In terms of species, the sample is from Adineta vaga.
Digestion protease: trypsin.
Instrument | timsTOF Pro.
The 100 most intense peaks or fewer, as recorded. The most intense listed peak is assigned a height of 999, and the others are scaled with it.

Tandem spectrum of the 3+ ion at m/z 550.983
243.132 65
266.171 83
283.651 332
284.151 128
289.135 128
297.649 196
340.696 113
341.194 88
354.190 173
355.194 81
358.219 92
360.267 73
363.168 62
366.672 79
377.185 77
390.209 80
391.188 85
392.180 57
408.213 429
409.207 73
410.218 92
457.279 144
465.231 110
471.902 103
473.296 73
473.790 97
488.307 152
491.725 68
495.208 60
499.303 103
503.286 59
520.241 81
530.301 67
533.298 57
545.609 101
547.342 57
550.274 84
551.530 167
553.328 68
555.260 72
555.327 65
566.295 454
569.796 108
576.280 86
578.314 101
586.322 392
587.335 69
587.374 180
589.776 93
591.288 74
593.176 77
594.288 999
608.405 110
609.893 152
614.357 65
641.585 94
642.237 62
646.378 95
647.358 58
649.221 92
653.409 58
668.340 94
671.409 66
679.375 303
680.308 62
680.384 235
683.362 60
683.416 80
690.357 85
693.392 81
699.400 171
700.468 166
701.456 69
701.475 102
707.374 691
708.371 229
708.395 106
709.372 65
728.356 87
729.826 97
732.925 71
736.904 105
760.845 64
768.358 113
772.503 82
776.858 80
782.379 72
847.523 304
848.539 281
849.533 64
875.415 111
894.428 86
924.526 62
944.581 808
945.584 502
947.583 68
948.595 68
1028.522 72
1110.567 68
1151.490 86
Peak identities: 488.307 -> y4, 587.374 -> y5 +V, 700.468 -> y6 +I, 847.523 -> y7 +F, 944.581 -> y8 +P, 408.213 -> b3 +RHN, 594.288 -> b4 +W, 297.649 -> b4++, 707.374 -> b5 +L, 354.190 -> b5++, 391.188 -> b3-NH3, 576.280 -> b4-H2O, 289.135 -> b4-NH3++, 690.357 -> b5-NH3, 266.171 -> a2, 566.295 -> a4, 679.375 -> a5, 457.279 -> int. PFIV, 586.322 -> int. PFIVE, 680.384 -> a5 13C, 701.475 -> y6 13C, 708.371 -> b5 13C, 709.372 -> b5 13C2, 945.584 -> y8 13C
Match: RHNWLPFIVELVK (high, 90%)
Monoisotopic mass: 1649.9406 Da
Backbone bonds with an ion: 7 of 12
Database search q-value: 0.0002
Stretches of unproven order: R1-N3, E10-K13